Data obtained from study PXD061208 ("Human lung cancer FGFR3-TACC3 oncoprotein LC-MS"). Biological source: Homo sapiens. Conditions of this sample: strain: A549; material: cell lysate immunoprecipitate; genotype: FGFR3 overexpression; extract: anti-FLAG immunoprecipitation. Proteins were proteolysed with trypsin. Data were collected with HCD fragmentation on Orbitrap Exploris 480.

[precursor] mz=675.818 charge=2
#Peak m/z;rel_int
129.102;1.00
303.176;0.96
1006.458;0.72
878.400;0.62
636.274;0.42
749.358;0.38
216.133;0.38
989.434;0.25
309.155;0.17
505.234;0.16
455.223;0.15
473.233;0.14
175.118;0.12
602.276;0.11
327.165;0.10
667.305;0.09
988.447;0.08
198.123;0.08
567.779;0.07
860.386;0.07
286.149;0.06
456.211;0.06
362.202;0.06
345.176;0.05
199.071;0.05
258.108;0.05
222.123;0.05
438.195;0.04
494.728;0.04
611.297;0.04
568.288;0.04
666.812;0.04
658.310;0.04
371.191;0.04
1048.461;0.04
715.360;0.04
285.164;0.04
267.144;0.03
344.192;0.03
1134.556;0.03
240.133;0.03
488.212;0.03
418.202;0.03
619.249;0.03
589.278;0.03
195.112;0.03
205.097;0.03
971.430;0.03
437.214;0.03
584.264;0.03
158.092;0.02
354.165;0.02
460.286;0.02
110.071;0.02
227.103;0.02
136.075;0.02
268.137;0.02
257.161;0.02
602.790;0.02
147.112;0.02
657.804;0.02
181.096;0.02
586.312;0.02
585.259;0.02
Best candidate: [+42.0106]-SSKQEIMSDQR (very high)
Molecular formula: C53H91N17O22S; Theoretical neutral mass: 1349.6245 Da; Intensity explained: 75%; Bond coverage: 10 of 10; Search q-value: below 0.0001; Taxon: Homo sapiens
Matched peaks:
  158.092 y1-NH3
  175.118 y1
  198.123 int SK-H2O
  199.071 b2-H2O
  216.133 int SK
  257.161 int KQ
  258.108 int QE
  285.164 y2-H2O
  286.149 y2-NH3
  303.176 y2
  327.165 b3-H2O
  344.192 int SKQ
  345.176 b3
  371.191 int QEI
  418.202 y3
  455.223 b4-H2O
  456.211 b4-NH3
  473.233 b4
  488.212 y4-NH3
  494.728 y8-H2O²⁺
  505.234 y4
  567.779 y9²⁺
  584.264 b5-H2O
  602.276 b5
  611.297 y10²⁺
  619.249 y5-NH3
  636.274 y5
  666.812 p-H2O²⁺
  667.305 p-NH3²⁺
  715.360 b6
  749.358 y6
  860.386 y7-H2O
  878.400 y7
  988.447 y8-H2O
  989.434 y8-NH3
  1006.458 y8
  1048.461 b9
  1134.556 y9